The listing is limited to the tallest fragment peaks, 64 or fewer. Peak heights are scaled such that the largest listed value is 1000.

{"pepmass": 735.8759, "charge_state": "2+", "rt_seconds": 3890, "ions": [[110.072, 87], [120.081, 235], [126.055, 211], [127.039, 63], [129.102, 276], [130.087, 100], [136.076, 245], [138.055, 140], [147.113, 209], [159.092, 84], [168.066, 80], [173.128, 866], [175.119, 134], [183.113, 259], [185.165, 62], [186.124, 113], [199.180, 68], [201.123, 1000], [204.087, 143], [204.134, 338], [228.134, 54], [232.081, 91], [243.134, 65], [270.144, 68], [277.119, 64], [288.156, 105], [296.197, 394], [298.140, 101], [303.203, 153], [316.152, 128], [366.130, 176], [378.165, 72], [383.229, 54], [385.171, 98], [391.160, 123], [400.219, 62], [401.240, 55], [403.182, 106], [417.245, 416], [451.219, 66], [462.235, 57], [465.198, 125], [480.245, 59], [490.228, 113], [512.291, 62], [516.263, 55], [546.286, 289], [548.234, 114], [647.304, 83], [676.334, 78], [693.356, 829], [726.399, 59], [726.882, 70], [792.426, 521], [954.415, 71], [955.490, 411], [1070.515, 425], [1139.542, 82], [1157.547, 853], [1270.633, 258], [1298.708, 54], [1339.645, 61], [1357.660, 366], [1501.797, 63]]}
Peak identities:
y1 +K: 147.11
y2 +G: 204.13
y3 +V: 303.20
y4 +N: 417.25
y5 +E: 546.29
y6 +F: 693.36
y7 +V: 792.43
y8 +Y: 955.49
y9 +D: 1070.52
y10 +S: 1157.55
y11 +L: 1270.63
y12 +S: 1357.66
b2 +IS: 201.12
b4 +LS: 401.24
b5 +D: 516.26
y1-H2O: 129.10
y1-NH3: 130.09
y2-H2O: 186.12
y4-NH3: 400.22
y6-NH3: 676.33
y10-H2O: 1139.54
y12-H2O: 1339.65
b2-H2O: 183.11
b3-H2O: 296.20
b4-H2O: 383.23
a2: 173.13
SLS-H2O internal: 270.14
FE internal: 277.12
SLS internal: 288.16
LSD-H2O internal: 298.14
LSD internal: 316.15
SDY internal: 366.13
DYV internal: 378.17
FEN internal: 391.16
SLSD internal: 403.18
SDYV internal: 465.20
VFEN internal: 490.23
imm F: 120.08
imm Y: 136.08
Call: ISLSDYVFENVGK, probability 0.99
Modified residues: none
Chemical formula: C67H103N15O22
Precursor error: -2.0 ppm
Matched intensity: 83%
Backbone bonds with an ion: 12 of 12
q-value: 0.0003
Taxon: Psylliodes chrysocephalus
Measured neutral mass: 1469.737 Da

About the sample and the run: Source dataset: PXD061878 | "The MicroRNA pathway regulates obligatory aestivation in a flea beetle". In terms of species, the sample is from Psylliodes chrysocephalus. The study asks whether the microRNA pathway regulates obligatory summer dormancy (aestivation) in the cabbage stem flea beetle. Female adults fed dsRNA against Dicer-1 and Drosha, or control dsRNA against GFP, were sampled before aestivation (5 days) and during aestivation (15 days), with controls also at 30 days. Whole-body proteomes were compared by label-free quantification. The sample: material: whole body, adult females (pool of 4). Enzymatic digestion was performed using trypsin. MS2 spectra: HCD, acquired on Q Exactive.